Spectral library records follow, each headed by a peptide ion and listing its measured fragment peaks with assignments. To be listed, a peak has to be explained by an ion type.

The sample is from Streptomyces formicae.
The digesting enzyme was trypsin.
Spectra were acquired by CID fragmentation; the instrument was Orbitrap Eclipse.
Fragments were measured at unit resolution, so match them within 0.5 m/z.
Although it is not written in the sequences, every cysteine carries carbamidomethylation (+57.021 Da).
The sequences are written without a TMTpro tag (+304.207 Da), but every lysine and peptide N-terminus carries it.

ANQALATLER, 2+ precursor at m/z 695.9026
348.23 : 104 a1+
376.23 : 480 b1+
490.36 : 185 b2+
501.30 : 144 y4-NH3+
518.40 : 148 y4+
589.31 : 165 y5+
618.41 : 359 b3+
686.92 : 886 p-H2O++
702.36 : 138 y6+
773.50 : 288 y7+
802.38 : 275 b5+
873.50 : 629 b6+
901.49 : 304 y8+
956.52 : 106 b7-H2O+
974.63 : 286 b7+
1015.54 : 727 y9+
1069.55 : 179 b8-H2O+
1087.75 : 152 b8+
1216.70 : 1000 b9+
1217.68 : 118 b9+ isotope
How sure: firm, 99%